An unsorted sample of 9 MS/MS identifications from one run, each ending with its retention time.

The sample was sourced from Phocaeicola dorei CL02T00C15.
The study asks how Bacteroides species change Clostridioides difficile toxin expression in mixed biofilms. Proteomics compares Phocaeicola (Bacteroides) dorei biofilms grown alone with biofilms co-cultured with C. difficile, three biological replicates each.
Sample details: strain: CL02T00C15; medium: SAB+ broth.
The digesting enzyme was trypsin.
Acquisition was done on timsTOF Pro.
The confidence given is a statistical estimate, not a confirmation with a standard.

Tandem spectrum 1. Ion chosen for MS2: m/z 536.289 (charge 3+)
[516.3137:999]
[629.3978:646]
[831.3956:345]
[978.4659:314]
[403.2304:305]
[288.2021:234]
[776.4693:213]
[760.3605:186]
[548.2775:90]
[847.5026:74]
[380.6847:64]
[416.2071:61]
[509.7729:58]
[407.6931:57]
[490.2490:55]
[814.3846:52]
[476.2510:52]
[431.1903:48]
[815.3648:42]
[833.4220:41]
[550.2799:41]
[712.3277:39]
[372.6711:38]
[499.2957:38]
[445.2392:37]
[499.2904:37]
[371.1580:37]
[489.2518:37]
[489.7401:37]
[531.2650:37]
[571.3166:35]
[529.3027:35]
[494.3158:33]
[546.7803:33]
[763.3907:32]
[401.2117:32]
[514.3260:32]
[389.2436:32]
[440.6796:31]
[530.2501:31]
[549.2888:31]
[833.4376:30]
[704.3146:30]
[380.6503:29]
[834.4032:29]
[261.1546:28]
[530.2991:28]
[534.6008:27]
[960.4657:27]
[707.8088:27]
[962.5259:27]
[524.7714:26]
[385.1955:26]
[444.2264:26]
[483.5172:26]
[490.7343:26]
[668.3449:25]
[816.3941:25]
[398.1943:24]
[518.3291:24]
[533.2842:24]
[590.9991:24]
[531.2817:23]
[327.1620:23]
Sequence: FKGQSPDAFILDLR 0.99
Identified fragments: y4 (516.3137) | y5 (629.3978) | b8 (831.3956) | b9 (978.4659) | y3 (403.2304) | y2 (288.2021) | y6 (776.4693) | b7 (760.3605) | b5 (548.2775) | y7 (847.5026) | b7^2 (380.6847) | b8^2 (416.2071) | b8-NH3^2 (407.6931) | b8-NH3 (814.3846) | int PDAF (431.1903) | y4-NH3 (499.2904) | int SPDA (371.1580) | b9^2 (489.7401) | b5-NH3 (531.2650) | int KGQS (401.2117) | y9^2 (530.2991) | b9-H2O (960.4657) | y8 (962.5259) | b4-NH3 (444.2264)
Eluted at 47.6 min

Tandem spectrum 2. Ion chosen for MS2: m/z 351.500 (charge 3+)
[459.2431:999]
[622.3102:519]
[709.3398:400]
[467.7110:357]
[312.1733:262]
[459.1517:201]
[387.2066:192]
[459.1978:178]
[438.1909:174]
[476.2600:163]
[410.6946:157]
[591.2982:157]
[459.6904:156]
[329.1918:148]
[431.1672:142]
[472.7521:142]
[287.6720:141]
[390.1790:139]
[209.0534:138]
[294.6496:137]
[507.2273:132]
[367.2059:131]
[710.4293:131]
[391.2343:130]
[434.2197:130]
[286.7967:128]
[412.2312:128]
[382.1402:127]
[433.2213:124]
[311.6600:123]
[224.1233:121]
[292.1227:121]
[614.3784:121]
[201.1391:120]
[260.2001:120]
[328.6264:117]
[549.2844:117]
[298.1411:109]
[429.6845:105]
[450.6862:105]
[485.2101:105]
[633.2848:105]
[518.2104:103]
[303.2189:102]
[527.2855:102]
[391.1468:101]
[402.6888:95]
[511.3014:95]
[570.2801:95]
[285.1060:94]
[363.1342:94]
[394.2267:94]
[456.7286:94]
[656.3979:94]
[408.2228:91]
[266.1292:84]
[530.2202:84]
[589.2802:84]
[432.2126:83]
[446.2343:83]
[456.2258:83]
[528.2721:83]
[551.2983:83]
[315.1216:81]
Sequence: TNQSYFHR 0.90
Identified fragments: y3 (459.2431) | y4 (622.3102) | y5 (709.3398) | y7-NH3^2 (467.7110) | y2 (312.1733) | y6-NH3^2 (410.6946) | y4^2 (311.6600)
Eluted at 22.2 min

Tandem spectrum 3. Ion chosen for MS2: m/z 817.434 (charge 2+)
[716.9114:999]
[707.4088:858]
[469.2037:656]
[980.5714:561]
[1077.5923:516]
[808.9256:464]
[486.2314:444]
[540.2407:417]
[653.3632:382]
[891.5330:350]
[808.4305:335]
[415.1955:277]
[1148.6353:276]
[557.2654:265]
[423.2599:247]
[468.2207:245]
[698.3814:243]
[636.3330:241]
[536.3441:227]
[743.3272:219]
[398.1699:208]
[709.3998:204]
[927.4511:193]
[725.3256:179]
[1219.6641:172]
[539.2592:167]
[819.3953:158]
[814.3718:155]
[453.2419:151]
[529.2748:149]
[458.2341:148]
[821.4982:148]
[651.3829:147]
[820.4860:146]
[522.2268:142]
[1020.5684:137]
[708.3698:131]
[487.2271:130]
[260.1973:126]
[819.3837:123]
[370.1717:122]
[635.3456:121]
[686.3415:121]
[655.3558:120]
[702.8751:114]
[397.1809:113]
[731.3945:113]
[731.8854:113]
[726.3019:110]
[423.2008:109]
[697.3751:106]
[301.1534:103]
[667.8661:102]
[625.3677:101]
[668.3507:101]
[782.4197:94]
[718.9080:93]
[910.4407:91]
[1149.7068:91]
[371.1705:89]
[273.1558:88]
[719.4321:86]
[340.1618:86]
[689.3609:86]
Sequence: ATGANAAGEALGNLYIK 0.99
Identified fragments: y6 (707.4088) | b6-NH3 (469.2037) | y10 (1077.5923) | p-NH3^2 (808.9256) | b6 (486.2314) | b7-NH3 (540.2407) | y8 (891.5330) | p-H2O^2 (808.4305) | b5 (415.1955) | y11 (1148.6353) | b7 (557.2654) | y3 (423.2599) | b6-H2O (468.2207) | y4 (536.3441) | b9 (743.3272) | b5-NH3 (398.1699) | b11 (927.4511) | b9-H2O (725.3256) | y12 (1219.6641) | b7-H2O (539.2592) | b10 (814.3718) | a7 (529.2748) | a6 (458.2341) | y7 (820.4860) | y9 (1020.5684) | y2 (260.1973) | y14^2 (702.8751) | b5-H2O (397.1809) | y15^2 (731.3945) | b9-NH3 (726.3019) | b4 (301.1534) | b11-NH3 (910.4407) | a4 (273.1558)
Eluted at 43.4 min

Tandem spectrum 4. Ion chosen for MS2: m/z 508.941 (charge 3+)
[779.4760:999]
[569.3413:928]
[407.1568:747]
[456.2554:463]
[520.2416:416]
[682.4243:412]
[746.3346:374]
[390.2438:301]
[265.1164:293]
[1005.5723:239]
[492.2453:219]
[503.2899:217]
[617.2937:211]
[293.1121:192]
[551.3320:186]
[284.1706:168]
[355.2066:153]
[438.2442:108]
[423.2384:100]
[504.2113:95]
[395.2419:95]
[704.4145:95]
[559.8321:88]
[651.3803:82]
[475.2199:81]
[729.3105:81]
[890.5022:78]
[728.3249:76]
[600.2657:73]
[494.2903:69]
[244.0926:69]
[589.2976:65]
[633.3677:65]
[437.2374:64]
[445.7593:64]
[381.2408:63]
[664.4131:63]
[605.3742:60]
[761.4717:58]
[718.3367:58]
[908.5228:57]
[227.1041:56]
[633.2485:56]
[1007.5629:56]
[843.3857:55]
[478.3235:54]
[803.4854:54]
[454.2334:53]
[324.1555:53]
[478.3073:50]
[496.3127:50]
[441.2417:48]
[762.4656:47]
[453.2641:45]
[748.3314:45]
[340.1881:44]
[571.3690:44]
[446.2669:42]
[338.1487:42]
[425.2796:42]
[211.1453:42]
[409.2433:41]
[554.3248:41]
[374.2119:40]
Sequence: YENLPEPILTAHK 0.99
Identified fragments: y7 (779.4760) | y5 (569.3413) | b3 (407.1568) | y4 (456.2554) | b4 (520.2416) | y6 (682.4243) | b6 (746.3346) | y7^2 (390.2438) | a2 (265.1164) | y9 (1005.5723) | a4 (492.2453) | y9^2 (503.2899) | b5 (617.2937) | b2 (293.1121) | y5-H2O (551.3320) | y2 (284.1706) | y3 (355.2066) | y4-H2O (438.2442) | y10^2 (559.8321) | b6-NH3 (729.3105) | y8-H2O (890.5022) | b6-H2O (728.3249) | b5-NH3 (600.2657) | y9-H2O^2 (494.2903) | int EN (244.0926) | a5 (589.2976) | int PILTAH (633.3677) | int LPEP (437.2374) | y8-H2O^2 (445.7593) | y7-H2O^2 (381.2408) | y6-H2O (664.4131) | y7-H2O (761.4717) | a6 (718.3367) | y8 (908.5228) | int PE (227.1041) | b7 (843.3857) | int PEP (324.1555) | int PILTA (496.3127) | int LPE (340.1881) | int LP (211.1453)
Eluted at 38.3 min

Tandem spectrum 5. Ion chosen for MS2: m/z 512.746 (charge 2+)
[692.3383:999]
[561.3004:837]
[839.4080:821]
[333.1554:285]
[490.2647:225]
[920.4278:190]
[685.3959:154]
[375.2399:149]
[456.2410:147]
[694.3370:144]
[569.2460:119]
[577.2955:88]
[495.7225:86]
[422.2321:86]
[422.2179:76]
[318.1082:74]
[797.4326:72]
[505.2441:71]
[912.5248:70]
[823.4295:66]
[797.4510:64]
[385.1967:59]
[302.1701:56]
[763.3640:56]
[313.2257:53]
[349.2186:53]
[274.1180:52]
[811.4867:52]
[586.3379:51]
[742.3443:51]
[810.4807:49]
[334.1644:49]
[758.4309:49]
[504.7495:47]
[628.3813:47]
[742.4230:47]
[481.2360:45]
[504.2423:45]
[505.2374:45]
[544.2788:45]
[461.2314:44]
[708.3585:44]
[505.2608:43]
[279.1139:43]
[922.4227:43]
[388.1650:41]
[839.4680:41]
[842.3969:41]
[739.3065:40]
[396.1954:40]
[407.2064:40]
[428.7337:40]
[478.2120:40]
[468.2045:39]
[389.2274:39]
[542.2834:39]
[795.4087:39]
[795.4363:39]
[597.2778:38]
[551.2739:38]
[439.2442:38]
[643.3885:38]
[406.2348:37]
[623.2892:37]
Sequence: NAFMADVTR 0.99
Identified fragments: y6 (692.3383) | y5 (561.3004) | y7 (839.4080) | b3 (333.1554) | y4 (490.2647) | y3 (375.2399) | p-NH3^2 (504.2423) | y5-NH3 (544.2788) | int FM (279.1139)
Eluted at 34.5 min

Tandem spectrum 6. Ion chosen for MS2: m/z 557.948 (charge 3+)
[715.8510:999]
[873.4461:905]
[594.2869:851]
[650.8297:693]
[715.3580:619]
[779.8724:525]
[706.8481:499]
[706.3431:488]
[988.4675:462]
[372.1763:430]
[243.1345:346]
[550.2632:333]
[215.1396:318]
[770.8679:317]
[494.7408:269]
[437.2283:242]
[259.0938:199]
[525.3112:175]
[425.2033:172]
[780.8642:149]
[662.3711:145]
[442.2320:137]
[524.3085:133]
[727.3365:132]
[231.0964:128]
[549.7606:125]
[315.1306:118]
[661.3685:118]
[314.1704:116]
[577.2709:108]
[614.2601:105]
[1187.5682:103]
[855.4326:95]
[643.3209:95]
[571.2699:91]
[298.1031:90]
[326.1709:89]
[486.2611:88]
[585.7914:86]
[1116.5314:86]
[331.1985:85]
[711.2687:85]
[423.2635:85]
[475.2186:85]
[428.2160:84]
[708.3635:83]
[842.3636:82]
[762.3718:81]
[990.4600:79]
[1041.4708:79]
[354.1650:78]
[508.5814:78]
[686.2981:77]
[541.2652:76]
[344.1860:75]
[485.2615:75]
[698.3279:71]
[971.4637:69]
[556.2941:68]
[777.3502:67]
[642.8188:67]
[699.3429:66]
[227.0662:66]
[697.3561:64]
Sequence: LEELAQDPDHTYLK 0.99
Identified fragments: y7 (873.4461) | y10^2 (594.2869) | y11^2 (650.8297) | y12^2 (715.3580) | y13^2 (779.8724) | y12-H2O^2 13C (706.8481) | y12-H2O^2 (706.3431) | y8 (988.4675) | b3 (372.1763) | b2 (243.1345) | y9-NH3^2 (550.2632) | a2 (215.1396) | y13-H2O^2 (770.8679) | y8^2 (494.7408) | y7^2 (437.2283) | int EE (259.0938) | int ELAQ (442.2320) | y4 (524.3085) | int PDHTYL (727.3365) | int EE-CO (231.0964) | y9-H2O^2 (549.7606) | int AQD (315.1306) | y5 (661.3685) | int ELA (314.1704) | int PDHTY (614.2601) | y10 (1187.5682) | y7-H2O (855.4326) | y9 (1116.5314) | y3 (423.2635) | y7-H2O^2 (428.2160) | b3-H2O (354.1650) | a3 (344.1860) | b4 (485.2615) | b5 (556.2941)
Eluted at 33.5 min

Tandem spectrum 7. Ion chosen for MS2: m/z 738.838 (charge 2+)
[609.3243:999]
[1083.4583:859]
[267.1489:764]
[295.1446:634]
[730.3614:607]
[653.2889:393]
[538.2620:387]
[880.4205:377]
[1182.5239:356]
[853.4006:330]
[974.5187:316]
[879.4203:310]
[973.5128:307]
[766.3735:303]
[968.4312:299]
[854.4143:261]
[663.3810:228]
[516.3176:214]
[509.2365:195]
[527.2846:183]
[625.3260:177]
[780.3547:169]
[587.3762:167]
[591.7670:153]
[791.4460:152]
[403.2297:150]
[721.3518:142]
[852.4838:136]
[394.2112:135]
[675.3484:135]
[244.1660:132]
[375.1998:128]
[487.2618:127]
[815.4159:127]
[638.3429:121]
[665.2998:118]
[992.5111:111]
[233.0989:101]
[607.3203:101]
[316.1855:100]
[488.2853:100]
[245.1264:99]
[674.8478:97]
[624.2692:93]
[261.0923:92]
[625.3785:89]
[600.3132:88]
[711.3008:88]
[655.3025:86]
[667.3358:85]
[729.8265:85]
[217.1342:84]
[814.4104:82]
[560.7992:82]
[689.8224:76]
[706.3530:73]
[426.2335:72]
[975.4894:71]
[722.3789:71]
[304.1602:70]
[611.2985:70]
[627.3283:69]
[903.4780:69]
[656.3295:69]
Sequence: FFVDDSLDYAER 0.99
Identified fragments: y9 (1083.4583) | a2 (267.1489) | b2 (295.1446) | y5 (653.2889) | y4 (538.2620) | y10 (1182.5239) | y7 (853.4006) | y6 (766.3735) | y8 (968.4312) | b4 (509.2365) | y10^2 (591.7670) | b3 (394.2112) | y3 (375.1998) | y11^2 (665.2998) | b5 (624.2692) | b6 (711.3008) | p-H2O^2 (729.8265) | y2 (304.1602)
Eluted at 44.7 min

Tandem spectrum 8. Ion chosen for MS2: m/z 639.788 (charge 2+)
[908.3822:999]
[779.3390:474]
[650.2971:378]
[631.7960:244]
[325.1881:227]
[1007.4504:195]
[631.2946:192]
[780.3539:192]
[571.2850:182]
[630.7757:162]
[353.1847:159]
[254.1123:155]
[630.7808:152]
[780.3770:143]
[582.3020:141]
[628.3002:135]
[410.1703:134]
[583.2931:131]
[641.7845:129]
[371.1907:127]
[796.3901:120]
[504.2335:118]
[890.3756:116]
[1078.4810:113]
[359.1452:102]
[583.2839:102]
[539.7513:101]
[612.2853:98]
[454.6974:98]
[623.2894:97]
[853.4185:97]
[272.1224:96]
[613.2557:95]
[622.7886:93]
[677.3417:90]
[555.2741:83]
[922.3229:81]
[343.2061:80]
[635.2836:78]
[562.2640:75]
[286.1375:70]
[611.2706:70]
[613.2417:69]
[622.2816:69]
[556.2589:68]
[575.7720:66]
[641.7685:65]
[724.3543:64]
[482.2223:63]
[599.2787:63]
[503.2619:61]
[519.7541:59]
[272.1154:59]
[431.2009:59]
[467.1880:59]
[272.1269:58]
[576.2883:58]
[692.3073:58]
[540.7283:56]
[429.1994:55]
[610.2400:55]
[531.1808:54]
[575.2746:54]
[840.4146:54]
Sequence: EAAVEESEEGTK 0.99
Identified fragments: y8 (908.3822) | y7 (779.3390) | y6 (650.2971) | y9 (1007.4504) | b4-H2O (353.1847) | b3-H2O (254.1123) | p-H2O^2 (630.7808) | b4 (371.1907) | y9^2 (504.2335) | y8-H2O (890.3756) | y10 (1078.4810) | y10^2 (539.7513) | y8^2 (454.6974) | b3 (272.1224) | b6-H2O (611.2706) | y11^2 13C (575.7720) | b5-H2O (482.2223) | int AVEE (429.1994) | y11^2 (575.2746)
Eluted at 17.9 min

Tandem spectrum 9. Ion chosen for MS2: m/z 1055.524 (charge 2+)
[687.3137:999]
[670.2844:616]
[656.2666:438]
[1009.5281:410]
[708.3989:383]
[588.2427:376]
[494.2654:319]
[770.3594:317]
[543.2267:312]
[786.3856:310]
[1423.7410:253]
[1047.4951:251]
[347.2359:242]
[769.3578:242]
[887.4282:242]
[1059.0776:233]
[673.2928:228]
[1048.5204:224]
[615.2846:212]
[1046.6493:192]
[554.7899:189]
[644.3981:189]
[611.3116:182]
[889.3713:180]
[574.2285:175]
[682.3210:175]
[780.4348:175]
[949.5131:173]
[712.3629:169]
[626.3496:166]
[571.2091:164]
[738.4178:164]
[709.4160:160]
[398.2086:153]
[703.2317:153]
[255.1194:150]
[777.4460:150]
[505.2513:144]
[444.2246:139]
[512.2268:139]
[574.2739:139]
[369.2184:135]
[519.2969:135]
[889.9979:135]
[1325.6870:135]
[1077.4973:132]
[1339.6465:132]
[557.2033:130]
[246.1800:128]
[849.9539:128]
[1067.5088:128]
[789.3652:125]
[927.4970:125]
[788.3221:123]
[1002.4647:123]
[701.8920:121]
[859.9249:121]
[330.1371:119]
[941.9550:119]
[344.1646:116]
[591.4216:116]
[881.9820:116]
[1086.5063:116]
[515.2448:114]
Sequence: IDNMNVVTDVTEATLM[Oxidation]TVK 0.99
Identified fragments: b6 (687.3137) | b6-NH3 (670.2844) | y9 (1009.5281) | y6 (708.3989) | b5 (588.2427) | y4 (494.2654) | b7 (786.3856) | y13 (1423.7410) | b7-NH3 (769.3578) | b8 (887.4282) | y10^2 (554.7899) | y6-CH4SO (644.3981) | y13^2 (712.3629) | b5-NH3 (571.2091) | y2 (246.1800) | b9 (1002.4647)
Eluted at 52.8 min